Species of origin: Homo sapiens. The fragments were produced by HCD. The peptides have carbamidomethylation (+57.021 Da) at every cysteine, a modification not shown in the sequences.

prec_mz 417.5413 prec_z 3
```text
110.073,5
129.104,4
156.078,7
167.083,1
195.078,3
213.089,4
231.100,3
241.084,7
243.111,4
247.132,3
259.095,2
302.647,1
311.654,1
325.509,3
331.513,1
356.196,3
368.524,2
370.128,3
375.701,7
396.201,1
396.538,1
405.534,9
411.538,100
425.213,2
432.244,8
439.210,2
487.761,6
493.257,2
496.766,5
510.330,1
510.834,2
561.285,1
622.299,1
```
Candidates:
1) EEELKEHLSH, 99%
Molecular formula: C53H83N15O20
Mass error: +6.5 ppm
Order not shown by the fragments: none
Ions assigned:
parent-H2O+++	411.538
y7++	432.244
y1+	156.078
y6++	375.701
b2-H2O+	241.084
y8-H2O++	487.761
y8++	496.766
imm H	110.073
y2+	243.111
y3+	356.196
y4++	247.132
a2+	231.100
b3-H2O+	370.128
b2+	259.095
y4+	493.257
b7-H2O++	439.210
y5+	622.299
y5++	311.654
y8+++	331.513
y9++	561.285
y5-H2O++	302.647